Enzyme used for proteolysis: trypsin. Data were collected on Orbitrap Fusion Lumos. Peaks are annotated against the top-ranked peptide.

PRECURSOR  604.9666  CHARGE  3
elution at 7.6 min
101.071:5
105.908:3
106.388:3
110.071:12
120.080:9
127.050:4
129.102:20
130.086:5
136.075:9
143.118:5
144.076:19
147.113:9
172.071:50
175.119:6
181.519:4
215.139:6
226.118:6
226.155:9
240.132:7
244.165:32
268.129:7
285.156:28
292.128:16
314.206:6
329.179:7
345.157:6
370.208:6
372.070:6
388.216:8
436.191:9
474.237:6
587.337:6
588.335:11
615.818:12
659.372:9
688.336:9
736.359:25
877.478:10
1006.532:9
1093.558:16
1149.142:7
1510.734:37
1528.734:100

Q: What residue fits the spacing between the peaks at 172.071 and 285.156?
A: The gap equals 113.085 and corresponds to leucine or isoleucine (L/I), which has a residue mass of 113.084.

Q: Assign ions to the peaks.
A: 147.113 = y1, 244.165 = y2, 388.216 = y4, 588.335 = y6, 659.372 = y7, 877.478 = y9, 1006.532 = y10, 1093.558 = y11, 615.818 = y12 2+, 736.359 = y15 2+, 1528.734 = y16, 172.071 = b2, 285.156 = b3, 129.102 = y1-H2O, 130.086 = y1-NH3, 226.155 = y2-H2O, 370.208 = y4-H2O, 1510.734 = y16-H2O, 268.129 = b3-NH3, 144.076 = a2, 329.179 = ASIG internal, 110.071 = Imm-H, 120.080 = Imm-F

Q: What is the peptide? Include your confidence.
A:
1) NGIGPGSHSEFAASIGSPK, 99%

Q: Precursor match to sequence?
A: Error in ppm: -1.2 (calculated m/z 604.9674).

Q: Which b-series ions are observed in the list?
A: b2 and b3.

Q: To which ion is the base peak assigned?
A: You are looking at y16 at m/z 1528.734, which corresponds to the last 16 residues (GPGSHSEFAASIGSPK), charge 1+.

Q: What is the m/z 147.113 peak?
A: mz=147.113; ion=y1; description=the last residue (K), charge 1+